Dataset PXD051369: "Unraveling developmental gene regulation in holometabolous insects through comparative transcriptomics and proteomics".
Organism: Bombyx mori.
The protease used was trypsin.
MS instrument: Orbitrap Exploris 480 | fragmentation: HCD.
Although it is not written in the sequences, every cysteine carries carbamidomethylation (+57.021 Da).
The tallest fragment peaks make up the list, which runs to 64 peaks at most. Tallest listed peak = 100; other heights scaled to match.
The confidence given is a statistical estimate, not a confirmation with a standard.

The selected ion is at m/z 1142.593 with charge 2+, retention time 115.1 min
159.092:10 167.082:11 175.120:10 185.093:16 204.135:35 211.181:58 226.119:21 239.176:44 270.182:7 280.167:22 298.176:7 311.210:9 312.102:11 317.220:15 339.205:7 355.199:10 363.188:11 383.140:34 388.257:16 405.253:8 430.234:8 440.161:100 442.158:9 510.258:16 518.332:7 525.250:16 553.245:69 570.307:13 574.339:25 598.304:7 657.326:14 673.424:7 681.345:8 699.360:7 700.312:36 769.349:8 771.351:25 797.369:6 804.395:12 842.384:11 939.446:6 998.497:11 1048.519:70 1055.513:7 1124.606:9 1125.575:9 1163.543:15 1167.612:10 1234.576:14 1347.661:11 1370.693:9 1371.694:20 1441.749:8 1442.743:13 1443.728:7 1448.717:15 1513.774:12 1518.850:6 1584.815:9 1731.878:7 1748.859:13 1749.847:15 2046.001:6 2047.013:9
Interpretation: [+26.0157]-VLPSIGGWTLADPFFFFTDK
Certainty: highly likely
PTMs: an acetaldehyde adduct on the N-terminus; Share of listed intensity explained: 34%; Backbone bonds with an ion: 10 of 19
What each peak is: 363.188 (y3), 510.258 (y4), 657.326 (y5), 804.395 (y6), 1048.519 (y8), 1163.543 (y9), 1234.576 (y10), 1347.661 (y11), 1448.717 (y12), 2046.001 (y18), 239.176 (b2), 405.253 (b4-H2O), 518.332 (b5-H2O), 211.181 (a2), 280.167 (int(LPS-H2O)), 298.176 (int(LPS)), 355.199 (int(PSIG)), 598.304 (int(PSIGGW)), 159.092 (Imm-W), 2047.013 (y18 iso1)